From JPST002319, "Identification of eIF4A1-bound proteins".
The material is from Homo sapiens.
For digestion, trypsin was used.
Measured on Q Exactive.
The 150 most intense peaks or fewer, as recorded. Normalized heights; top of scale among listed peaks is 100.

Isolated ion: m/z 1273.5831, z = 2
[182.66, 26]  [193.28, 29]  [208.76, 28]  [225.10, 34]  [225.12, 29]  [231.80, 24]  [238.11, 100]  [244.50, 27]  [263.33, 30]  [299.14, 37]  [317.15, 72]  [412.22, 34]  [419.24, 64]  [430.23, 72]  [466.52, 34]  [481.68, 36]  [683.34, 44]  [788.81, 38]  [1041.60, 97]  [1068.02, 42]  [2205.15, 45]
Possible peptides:
1) TSQLLAELNFEEDEEDTYYTK[+8.0142] (very likely, 90%)
Modified residues: a heavy SILAC label on K21
Molecular formula: C105[13C]6H164N22[15N]2O44
Calculated monoisotopic mass: 2545.1475 Da
Bond coverage: 5 of 20
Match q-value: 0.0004
Observed mass: 2545.152 Da
Peak annotations:
| m/z | ion |
|---|---|
| 419.24 | y(3) |
| 683.34 | y(5) |
| 788.81 | y(12)(2+) |
| 317.15 | b(3) |
| 430.23 | b(4) |
| 299.14 | b(3)-H2O |
| 412.22 | b(4)-H2O |